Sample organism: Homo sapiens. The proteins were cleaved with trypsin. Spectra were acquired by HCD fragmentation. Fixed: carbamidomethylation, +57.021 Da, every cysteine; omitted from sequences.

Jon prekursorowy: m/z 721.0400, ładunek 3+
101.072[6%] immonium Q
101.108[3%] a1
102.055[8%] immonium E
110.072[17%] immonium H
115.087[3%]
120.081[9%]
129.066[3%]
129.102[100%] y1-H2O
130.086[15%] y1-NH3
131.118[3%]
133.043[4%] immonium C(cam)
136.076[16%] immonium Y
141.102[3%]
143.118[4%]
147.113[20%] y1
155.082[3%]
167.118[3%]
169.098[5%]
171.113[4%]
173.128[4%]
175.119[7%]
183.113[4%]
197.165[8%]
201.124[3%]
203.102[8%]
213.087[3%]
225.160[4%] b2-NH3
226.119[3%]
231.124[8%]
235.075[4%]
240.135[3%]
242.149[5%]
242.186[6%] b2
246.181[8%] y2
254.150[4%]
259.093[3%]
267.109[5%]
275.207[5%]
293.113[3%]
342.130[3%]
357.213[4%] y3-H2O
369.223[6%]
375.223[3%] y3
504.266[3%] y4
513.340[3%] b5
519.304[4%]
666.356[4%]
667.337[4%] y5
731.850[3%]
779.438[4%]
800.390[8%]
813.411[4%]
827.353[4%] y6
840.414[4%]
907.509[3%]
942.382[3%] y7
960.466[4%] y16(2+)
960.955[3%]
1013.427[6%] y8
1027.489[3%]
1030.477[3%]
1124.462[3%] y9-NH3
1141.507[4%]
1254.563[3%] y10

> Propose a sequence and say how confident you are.
KLTGIKHELQAN[Deamidated]CYEEVK, near certain

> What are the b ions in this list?
b2 and b5.

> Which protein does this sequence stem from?
Cofilin-1 (CFL1, P23528), residues 127 to 144.